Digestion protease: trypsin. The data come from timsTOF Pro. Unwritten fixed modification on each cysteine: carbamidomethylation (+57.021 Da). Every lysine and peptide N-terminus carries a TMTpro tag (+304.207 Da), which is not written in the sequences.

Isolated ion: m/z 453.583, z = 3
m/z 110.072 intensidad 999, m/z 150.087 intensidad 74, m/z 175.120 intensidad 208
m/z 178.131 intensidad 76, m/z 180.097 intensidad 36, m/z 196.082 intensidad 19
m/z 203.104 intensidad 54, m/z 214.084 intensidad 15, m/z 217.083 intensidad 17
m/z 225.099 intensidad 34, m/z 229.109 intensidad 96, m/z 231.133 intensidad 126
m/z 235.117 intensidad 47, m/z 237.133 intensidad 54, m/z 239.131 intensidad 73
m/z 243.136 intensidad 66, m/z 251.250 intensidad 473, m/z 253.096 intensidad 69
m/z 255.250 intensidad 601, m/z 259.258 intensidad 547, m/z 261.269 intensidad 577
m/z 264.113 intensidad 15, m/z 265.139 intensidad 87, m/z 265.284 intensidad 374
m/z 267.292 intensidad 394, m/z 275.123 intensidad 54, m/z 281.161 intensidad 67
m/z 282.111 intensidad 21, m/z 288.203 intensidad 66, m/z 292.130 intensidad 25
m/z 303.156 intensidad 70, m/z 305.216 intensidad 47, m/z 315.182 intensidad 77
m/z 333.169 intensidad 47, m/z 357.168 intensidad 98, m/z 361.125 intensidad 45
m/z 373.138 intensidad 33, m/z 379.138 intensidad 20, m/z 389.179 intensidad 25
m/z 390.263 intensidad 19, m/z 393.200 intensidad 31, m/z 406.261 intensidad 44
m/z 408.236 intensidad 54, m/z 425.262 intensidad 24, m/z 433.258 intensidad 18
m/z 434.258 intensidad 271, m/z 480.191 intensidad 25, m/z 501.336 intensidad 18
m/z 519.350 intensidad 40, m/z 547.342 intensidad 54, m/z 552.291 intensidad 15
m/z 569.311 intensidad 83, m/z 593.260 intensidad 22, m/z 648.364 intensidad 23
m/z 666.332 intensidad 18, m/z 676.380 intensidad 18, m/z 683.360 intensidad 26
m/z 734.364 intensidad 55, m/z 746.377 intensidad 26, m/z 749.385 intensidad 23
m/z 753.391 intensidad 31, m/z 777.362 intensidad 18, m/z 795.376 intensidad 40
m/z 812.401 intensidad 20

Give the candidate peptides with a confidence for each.
  ELENGSHIR [0.99]

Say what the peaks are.
Imm-H (110.072), y1 (175.120), y2 (288.203), tag ion (305.216), a1 (406.261), y3-17 (408.236), y3 (425.262), b1 (434.258), a2 (519.350), b2 (547.342), y5-17 (552.291), y5 (569.311), y6-17 (666.332), b3 (676.380), y6 (683.360), y7-17 (795.376), y7 (812.401)

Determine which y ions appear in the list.
y1, y2, y3, y5, y6 and y7.

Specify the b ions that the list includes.
b1, b2 and b3.